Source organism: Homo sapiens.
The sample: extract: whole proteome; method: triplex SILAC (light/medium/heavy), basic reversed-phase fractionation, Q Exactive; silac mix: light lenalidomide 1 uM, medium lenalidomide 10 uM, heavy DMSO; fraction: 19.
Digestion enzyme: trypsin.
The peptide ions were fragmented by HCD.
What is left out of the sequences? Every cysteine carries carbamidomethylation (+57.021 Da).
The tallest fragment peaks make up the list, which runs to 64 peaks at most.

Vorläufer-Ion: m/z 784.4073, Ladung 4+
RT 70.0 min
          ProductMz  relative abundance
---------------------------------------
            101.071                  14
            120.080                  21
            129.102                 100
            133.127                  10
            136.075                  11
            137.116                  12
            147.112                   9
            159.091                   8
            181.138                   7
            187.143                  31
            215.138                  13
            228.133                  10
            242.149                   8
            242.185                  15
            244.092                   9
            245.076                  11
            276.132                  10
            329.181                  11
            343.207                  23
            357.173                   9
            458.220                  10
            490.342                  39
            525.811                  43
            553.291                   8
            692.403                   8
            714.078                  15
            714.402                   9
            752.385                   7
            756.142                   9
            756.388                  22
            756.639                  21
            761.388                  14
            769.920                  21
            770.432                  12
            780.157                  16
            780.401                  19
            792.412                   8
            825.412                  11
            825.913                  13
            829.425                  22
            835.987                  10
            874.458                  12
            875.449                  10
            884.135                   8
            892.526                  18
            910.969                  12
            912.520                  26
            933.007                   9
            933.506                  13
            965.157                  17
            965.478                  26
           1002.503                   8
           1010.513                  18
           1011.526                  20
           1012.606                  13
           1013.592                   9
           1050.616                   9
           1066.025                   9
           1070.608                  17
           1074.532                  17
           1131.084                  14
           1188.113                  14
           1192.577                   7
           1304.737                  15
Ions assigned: 147.112 is y1 +K; 1192.577 is y10; 829.425 is y14++; 553.291 is y14+++; 910.969 is y15++ +Y; 1010.513 is y17++ +AQ; 1074.532 is y18++ +Q; 1131.084 is y19++ +L; 965.157 is y24+++; 756.142 is y25++++ +K; 242.185 is b2 +IK; 761.388 is b6; 874.458 is b7 +L; 129.102 is y1-H2O; 752.385 is y13-NH3++; 1066.025 is y18-NH3++; 780.157 is prec-NH3++++; 101.071 is imm(Q); 120.080 is imm(F); 136.075 is imm(Y); 756.388 is y25++++ isotope; 756.639 is y25++++ 2nd isotope; 780.401 is prec-NH3++++ isotope
Peptide call: IKDEFQLLQAQYHSLKLECDKLASEK
Confidence: very likely
Lower-ranked matches: none in contention
Modified residues: only the fixed ones; Monoisotopic mass: 3133.6118 Da; Intensity explained: 41%; Protein match: TLE family member 5 (TLE5, Q08117); Protein positions: 29-54; Observed mass: 3133.600 Da; Order not shown by the fragments: D3-Q6, A10-Q11, H13-K16, L17-E25